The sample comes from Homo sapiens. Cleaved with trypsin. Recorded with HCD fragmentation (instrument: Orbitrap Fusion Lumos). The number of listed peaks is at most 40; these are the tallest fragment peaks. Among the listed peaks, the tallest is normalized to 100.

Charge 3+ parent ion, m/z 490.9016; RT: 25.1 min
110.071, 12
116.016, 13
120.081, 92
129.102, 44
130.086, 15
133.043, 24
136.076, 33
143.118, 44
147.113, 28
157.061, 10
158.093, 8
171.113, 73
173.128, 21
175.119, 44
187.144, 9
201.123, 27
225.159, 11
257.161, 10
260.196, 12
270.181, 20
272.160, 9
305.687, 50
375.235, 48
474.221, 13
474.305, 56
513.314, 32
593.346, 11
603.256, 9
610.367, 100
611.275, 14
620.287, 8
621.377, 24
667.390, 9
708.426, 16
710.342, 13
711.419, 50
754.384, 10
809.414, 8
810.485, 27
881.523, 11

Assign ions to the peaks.
y1	175.12
y3	375.24
y4	474.31
y5	621.38
b4	474.22
b5	603.26
y1-17	158.09
F immonium	120.08
C(cam) immonium	133.04

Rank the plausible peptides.
KTEDEC[Carbamidomethyl]SFVSLR (99%)
Probably co-isolated: GIVVYTGDR, charge 2, m/z 490.26; its peaks: b2 171.11, b3 270.18, y5 611.28, y6 710.34, y7 809.41